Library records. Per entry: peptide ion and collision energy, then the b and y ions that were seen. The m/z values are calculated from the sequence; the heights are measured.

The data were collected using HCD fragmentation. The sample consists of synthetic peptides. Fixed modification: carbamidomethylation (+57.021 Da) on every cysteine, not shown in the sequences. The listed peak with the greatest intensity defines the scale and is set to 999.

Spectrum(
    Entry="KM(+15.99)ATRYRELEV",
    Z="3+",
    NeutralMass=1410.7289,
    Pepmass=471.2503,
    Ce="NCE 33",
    mass=[118.086, 247.129, 482.764, 526.769, 533.288, 568.807, 642.324, 647.832, 808.420],
    int=[341, 24, 49, 24, 73, 999, 877, 73, 24],
    annotation=["y1", "y2", "y7²⁺", "b8²⁺", "y8²⁺", "y9²⁺", "y10²⁺", "b10²⁺", "y6"]
)

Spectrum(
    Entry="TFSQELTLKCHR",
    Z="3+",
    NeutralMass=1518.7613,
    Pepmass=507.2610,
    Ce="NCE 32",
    mass=[175.119, 249.123, 312.178, 357.197, 407.721, 464.263, 472.209, 528.785, 592.814, 600.303, 636.330, 709.864, 713.388, 814.435, 927.519, 1056.562],
    int=[130, 120, 50, 20, 50, 80, 190, 130, 80, 220, 999, 100, 200, 330, 150, 160],
    annotation=["y1", "b2", "y2", "y5²⁺", "y6²⁺", "y7²⁺", "y3", "y8²⁺", "y9²⁺", "y4", "y10²⁺", "y11²⁺", "y5", "y6", "y7", "y8"]
)

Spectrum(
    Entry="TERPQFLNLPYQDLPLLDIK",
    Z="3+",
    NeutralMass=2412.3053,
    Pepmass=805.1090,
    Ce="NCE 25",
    mass=[147.113, 260.197, 349.726, 375.224, 380.193, 387.199, 436.735, 488.308, 493.756, 527.811, 550.298, 598.825, 601.392, 612.310, 657.869, 680.356, 698.445, 714.411, 744.386, 759.378, 801.899, 811.529, 858.441, 872.462, 926.556, 963.510, 986.505, 1014.064, 1020.052, 1054.614, 1099.589, 1217.678, 1314.730, 1359.706, 1427.814],
    int=[30, 80, 20, 80, 20, 50, 60, 30, 380, 20, 579, 90, 10, 40, 999, 50, 340, 140, 50, 60, 80, 100, 70, 100, 220, 10, 330, 20, 20, 150, 649, 120, 509, 30, 10],
    annotation=["y1", "y2", "y6²⁺", "y3", "b6²⁺", "b3", "b7²⁺", "y4", "b8²⁺", "y9²⁺", "b9²⁺", "b10²⁺", "y5", "b5", "y11²⁺", "b11²⁺", "y6", "y12²⁺", "b12²⁺", "b6", "b13²⁺", "y7", "b14²⁺", "b7", "y8", "b16²⁺", "b8", "y17²⁺", "b17²⁺", "y9", "b9", "y10", "y11", "b11", "y12"]
)